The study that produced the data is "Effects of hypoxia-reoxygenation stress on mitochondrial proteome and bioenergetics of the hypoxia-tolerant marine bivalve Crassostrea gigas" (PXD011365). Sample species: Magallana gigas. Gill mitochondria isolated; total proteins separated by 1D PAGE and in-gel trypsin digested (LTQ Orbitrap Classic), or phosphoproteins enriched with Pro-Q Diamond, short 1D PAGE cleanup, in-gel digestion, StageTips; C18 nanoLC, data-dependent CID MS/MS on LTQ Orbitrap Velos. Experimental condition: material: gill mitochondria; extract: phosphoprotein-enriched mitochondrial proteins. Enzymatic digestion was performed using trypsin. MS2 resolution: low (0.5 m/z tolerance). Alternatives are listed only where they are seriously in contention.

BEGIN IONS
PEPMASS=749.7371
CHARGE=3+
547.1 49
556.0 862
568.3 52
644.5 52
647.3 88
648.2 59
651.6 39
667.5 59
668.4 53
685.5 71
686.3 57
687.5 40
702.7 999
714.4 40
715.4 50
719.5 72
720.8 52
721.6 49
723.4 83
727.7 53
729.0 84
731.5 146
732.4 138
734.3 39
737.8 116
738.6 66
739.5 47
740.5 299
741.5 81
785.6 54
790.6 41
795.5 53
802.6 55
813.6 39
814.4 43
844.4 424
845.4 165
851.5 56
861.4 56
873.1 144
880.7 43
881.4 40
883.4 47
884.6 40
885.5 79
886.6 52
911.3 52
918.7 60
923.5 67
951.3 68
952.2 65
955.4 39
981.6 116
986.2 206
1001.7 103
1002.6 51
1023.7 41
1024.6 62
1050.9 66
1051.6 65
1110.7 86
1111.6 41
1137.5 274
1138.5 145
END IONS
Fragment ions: 644.5 [y6], 885.5 [y8 +QL], 1110.7 [y10 +PQ], 556.0 [y10++], 702.7 [y13++ +PPV], 873.1 [y16++ +PDE], 986.2 [y18++ +PE], 715.4 [b6], 844.4 [b7 +E], 1137.5 [b10 +PPV], 1001.7 [b18++], 740.5 [y7-NH3], 741.5 [y7-NH3 isotope], 845.4 [b7 isotope], 886.6 [y8 isotope], 1111.6 [y10 isotope], 1138.5 [b10 isotope]
Match: YIPEPDEPPVPQQLLEGVVK (90%)
Monoisotopic mass: 2246.1835 Da | Mass error: +2.7 ppm | Matched intensity: 59% | Measured neutral mass: 2246.189 Da | Order not shown by the fragments: Y1-I2, P3-E4, P5-D6, P8-V10, P11-Q12, Q13-L14, L15-V18, V19-K20